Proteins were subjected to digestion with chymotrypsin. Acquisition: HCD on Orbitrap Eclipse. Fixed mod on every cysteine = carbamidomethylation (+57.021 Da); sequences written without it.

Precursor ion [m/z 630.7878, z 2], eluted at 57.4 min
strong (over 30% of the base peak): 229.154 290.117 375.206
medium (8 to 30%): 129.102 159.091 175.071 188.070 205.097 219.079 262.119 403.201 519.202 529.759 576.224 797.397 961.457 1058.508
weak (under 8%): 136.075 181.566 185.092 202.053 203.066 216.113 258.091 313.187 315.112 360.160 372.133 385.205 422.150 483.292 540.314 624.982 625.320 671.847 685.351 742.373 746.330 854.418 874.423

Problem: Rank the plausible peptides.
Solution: DSPSKGLGPCGW [0.99]

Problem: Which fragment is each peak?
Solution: 159.091 [imm. W]; 175.071 [a2]; 203.066 [b2]; 205.097 [y1]; 262.119 [y2]; 313.187 [PSK internal]; 315.112 [GPC internal]; 372.133 [GPCG internal]; 422.150 [y3]; 483.292 [PSKGL internal]; 519.202 [y4]; 529.759 [y10^2+]; 540.314 [PSKGLG internal]; 576.224 [y5]; 685.351 [b7]; 742.373 [b8]; 746.330 [y7]; 874.423 [y8]; 961.457 [y9]; 1058.508 [y10]

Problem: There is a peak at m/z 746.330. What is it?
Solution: That's y7 at m/z 746.330, in other words the last 7 residues (GLGPCGW), charge 1+.

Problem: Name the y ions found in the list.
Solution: y1, y2, y3, y4, y5, y7, y8, y9 and y10.